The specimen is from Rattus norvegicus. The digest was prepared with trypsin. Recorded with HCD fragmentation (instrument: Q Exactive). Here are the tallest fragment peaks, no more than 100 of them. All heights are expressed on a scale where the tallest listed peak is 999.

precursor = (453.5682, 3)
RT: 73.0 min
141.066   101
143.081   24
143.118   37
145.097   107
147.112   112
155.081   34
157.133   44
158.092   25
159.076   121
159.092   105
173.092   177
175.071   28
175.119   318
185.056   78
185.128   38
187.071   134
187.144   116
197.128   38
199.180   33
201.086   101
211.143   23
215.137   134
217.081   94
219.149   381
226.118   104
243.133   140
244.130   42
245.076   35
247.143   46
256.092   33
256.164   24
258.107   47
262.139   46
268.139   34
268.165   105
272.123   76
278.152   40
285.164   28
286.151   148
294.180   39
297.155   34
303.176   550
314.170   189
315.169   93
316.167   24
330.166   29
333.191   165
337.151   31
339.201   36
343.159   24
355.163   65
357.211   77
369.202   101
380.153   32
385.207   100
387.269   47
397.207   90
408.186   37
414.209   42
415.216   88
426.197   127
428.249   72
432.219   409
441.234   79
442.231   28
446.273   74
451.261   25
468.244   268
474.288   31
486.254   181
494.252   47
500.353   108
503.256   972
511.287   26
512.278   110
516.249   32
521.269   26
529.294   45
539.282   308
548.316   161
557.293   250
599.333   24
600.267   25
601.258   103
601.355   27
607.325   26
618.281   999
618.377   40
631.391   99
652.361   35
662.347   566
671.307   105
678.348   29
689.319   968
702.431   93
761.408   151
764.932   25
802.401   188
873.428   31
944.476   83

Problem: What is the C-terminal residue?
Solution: Arginine, i.e. R.

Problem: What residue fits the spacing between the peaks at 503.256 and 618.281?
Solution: The peaks are 115.025 apart, matching aspartate (D) with residue mass 115.027.

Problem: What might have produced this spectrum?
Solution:
1. ATLEAAIADAEQR [0.99]

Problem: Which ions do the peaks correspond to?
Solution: 143.081 (internal AA) | 145.097 (a2) | 155.081 (b2-H2O) | 157.133 (internal AI-CO) | 158.092 (y1-NH3) | 159.076 (internal AD-CO) | 173.092 (b2) | 175.119 (y1) | 185.128 (internal AI) | 187.071 (internal AD) | 187.144 (internal TL-CO) | 197.128 (internal TL-H2O) | 201.086 (internal EA) | 215.137 (internal TL) | 243.133 (internal LE) | 256.164 (internal AAI) | 258.107 (internal EQ) | 268.165 (b3-H2O) | 272.123 (internal EAA) | 285.164 (y2-H2O) | 286.151 (y2-NH3) | 303.176 (y2) | 314.170 (internal LEA) | 385.207 (internal LEAA) | 397.207 (b4-H2O) | 414.209 (y3-H2O) | 415.216 (b4) | 432.219 (y3) | 468.244 (b5-H2O) | 486.254 (b5) | 503.256 (y4) | 529.294 (a6) | 539.282 (b6-H2O) | 557.293 (b6) | 600.267 (y5-H2O) | 601.258 (y5-NH3) | 618.281 (y5) | 652.361 (b7-H2O) | 671.307 (y6-H2O) | 689.319 (y6) | 802.401 (y7) | 944.476 (y9)

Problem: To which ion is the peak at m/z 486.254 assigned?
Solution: Assignment for m/z 486.254: b5, i.e. the first 5 residues (ATLEA), charge 1+.

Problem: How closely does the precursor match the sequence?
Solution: theoretical_mz=453.5685; error=-0.7 ppm.

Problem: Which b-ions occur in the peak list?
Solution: b2, b4, b5 and b6.

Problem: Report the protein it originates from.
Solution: Keratin, type II cytoskeletal 8 (Krt8, Q10758), residues 329 to 341; number of other genes with the same peptide: 1.